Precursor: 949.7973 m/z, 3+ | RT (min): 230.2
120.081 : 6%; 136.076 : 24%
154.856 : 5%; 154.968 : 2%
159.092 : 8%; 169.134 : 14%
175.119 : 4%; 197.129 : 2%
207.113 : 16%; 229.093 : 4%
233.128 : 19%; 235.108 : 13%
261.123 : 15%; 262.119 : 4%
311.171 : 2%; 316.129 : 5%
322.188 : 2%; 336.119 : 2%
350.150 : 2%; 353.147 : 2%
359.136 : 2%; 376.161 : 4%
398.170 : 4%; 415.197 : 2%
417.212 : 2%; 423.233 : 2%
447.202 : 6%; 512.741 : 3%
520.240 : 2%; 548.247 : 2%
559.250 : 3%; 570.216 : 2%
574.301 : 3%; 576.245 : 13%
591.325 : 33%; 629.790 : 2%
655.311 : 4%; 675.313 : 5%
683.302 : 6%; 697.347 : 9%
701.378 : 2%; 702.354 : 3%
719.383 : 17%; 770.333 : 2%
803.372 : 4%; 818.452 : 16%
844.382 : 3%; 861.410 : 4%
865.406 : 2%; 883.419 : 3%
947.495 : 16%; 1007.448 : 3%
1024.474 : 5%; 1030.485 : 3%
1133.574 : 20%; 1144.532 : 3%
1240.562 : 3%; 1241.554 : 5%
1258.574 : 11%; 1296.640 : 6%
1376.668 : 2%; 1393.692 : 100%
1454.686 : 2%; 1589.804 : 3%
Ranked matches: {"AYYNGISLFNNPVPYWEVQPATFR as its M+1 isotope": "strong"}
Mods: none
Explained intensity: 84%
Residues the ladder does not order: A1-Y2, N4-N11, P12-V13, P20-A21
Fragment matches:
120.081 : 6% [immonium F]; 136.076 : 24% [immonium Y]
154.856 : 5% [?]; 154.968 : 2% [?]
159.092 : 8% [immonium W]; 169.134 : 14% [internal-PV-CO]
175.119 : 4% [y1]; 197.129 : 2% [internal-PV]
207.113 : 16% [a2]; 229.093 : 4% [internal-NN]
233.128 : 19% [internal-PY-CO]; 235.108 : 13% [b2]
261.123 : 15% [internal-PY]; 262.119 : 4% [internal-FN]
311.171 : 2% [internal-NPV]; 316.129 : 5% [internal-WE]
322.188 : 2% [y2]; 336.119 : 2% [?]
350.150 : 2% [internal-YW]; 353.147 : 2% [?]
359.136 : 2% [?]; 376.161 : 4% [internal-FNN]
398.170 : 4% [b3]; 415.197 : 2% [internal-WEV]
417.212 : 2% [internal-PATF]; 423.233 : 2% [y3]
447.202 : 6% [internal-PYW]; 512.741 : 3% [?]
520.240 : 2% [?]; 548.247 : 2% [?]
559.250 : 3% [?]; 570.216 : 2% [?]
574.301 : 3% [y5-NH3]; 576.245 : 13% [internal-PYWE]
591.325 : 33% [y5]; 629.790 : 2% [?]
655.311 : 4% [?]; 675.313 : 5% [internal-PYWEV]
683.302 : 6% [?]; 697.347 : 9% [y11(2+)]
701.378 : 2% [y6-H2O]; 702.354 : 3% [y6-NH3]
719.383 : 17% [y6]; 770.333 : 2% [?]
803.372 : 4% [internal-PYWEVQ]; 818.452 : 16% [y7]
844.382 : 3% [?]; 861.410 : 4% [?]
865.406 : 2% [b8-NH3]; 883.419 : 3% [?]
947.495 : 16% [y8]; 1007.448 : 3% [?]
1024.474 : 5% [?]; 1030.485 : 3% [?]
1133.574 : 20% [y9]; 1144.532 : 3% [?]
1240.562 : 3% [b11-NH3]; 1241.554 : 5% [?]
1258.574 : 11% [?]; 1296.640 : 6% [y10]
1376.668 : 2% [y11-NH3]; 1393.692 : 100% [y11]
1454.686 : 2% [?]; 1589.804 : 3% [y13]

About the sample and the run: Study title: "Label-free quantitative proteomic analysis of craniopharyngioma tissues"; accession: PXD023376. The sample comes from Homo sapiens. Label-free proteomic comparison of the two craniopharyngioma subtypes, adamantinomatous (ACP) and papillary (PCP), using frozen tumor tissue. Six ACP and six PCP tumors were each analysed by single-run LC-MS/MS to find subtype-associated protein changes. Recorded for this sample: material: tumor tissue; clinical group: adamantinomatous craniopharyngioma. The enzyme used for digestion was trypsin. The mass spectrometer used was Q Exactive Plus, with HCD as the fragmentation method.